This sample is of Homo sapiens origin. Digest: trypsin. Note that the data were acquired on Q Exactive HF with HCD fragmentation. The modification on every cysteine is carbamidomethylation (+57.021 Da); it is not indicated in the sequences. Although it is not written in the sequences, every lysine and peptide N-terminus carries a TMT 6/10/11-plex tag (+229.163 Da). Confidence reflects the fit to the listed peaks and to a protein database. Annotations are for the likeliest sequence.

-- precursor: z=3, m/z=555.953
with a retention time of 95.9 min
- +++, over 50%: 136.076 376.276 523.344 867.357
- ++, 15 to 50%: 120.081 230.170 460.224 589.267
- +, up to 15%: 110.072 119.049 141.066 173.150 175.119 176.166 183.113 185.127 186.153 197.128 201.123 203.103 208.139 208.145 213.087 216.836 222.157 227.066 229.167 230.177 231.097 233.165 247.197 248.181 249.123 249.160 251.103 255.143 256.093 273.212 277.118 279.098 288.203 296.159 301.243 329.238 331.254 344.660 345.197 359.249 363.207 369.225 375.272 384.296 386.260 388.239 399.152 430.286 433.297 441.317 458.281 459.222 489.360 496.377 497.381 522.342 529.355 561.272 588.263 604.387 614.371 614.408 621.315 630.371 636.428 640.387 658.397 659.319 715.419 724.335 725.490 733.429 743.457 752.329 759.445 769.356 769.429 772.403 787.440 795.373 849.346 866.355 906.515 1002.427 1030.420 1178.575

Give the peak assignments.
{"120.081": "immonium F", "136.076": "immonium Y", "230.170": "tag ion", "251.103": "int. YD-CO", "279.098": "int. YD", "345.197": "b1", "359.249": "y1-NH3", "376.276": "y1", "460.224": "b2", "523.344": "y2", "561.272": "a3", "589.267": "b3", "636.428": "y3", "724.335": "a4", "752.329": "b4", "849.346": "b5-H2O", "867.357": "b5", "1002.427": "a6", "1030.420": "b6"}

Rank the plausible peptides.
DDEYDYLFK (almost certain, 99%)
Apparently also in the isolation window: VEVTEFEDIK/3 at m/z 556.32, with b2 458.281, y2 489.360, y3 604.387, b4 658.397, y4 733.429, b5 787.440, b8 1178.575